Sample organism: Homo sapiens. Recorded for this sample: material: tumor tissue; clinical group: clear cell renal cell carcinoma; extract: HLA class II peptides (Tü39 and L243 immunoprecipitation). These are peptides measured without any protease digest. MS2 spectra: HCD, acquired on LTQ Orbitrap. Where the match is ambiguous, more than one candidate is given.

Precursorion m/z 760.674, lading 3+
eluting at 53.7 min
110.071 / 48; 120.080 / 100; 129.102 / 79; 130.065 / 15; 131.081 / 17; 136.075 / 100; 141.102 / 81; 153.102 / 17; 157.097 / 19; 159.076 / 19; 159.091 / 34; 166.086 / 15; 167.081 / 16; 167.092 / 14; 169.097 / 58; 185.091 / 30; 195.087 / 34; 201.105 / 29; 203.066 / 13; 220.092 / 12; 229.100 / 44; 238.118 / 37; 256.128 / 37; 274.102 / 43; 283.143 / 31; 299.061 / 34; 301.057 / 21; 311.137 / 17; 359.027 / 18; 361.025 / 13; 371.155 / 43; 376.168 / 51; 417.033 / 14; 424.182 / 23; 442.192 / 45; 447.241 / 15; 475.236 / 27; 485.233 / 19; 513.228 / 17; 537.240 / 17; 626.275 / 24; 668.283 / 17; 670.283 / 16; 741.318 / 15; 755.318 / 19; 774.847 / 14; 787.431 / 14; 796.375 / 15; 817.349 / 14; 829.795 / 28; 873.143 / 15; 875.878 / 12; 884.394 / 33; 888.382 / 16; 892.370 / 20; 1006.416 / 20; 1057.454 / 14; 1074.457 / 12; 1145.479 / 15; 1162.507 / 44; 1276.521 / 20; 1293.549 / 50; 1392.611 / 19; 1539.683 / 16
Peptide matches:
* APSADAPMFVMGVNHEKYDNS (very strong)
Elemental formula: C98H146N26O33S2 | Monoisotopic mass: 2278.9987 Da | Backbone bonds with an ion: 13 of 20 | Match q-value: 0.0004 | Source protein: Glyceraldehyde-3-phosphate dehydrogenase (GAPDH, P04406) | Location: 123-143 | Protein's organism: Homo sapiens
Explained peaks: immonium H = 110.07; immonium F = 120.08; int GV-CO = 129.10; int SA-CO = 131.08; immonium Y = 136.08; a2 = 141.10; int GV = 157.10; int SA = 159.08; int PS-H2O = 167.08; b2 = 169.10; int PS = 185.09; int PM-CO = 201.11; y2-NH3 = 203.07; y2 = 220.09; int PM = 229.10; b3-H2O = 238.12; b3 = 256.13; int SAD = 274.10; int PSAD = 371.16; int PMF = 376.17; b5-H2O = 424.18; b5 = 442.19; int PMFV = 475.24; a6 = 485.23; b6 = 513.23; y5 = 626.28; b8 = 741.32; y6 = 755.32; y15-NH3 2+ = 875.88; y15 2+ = 884.39; b9 = 888.38; y7 = 892.37; y8 = 1006.42; y10-NH3 = 1145.48; y10 = 1162.51; y11-NH3 = 1276.52; y11 = 1293.55; y12 = 1392.61; y13 = 1539.68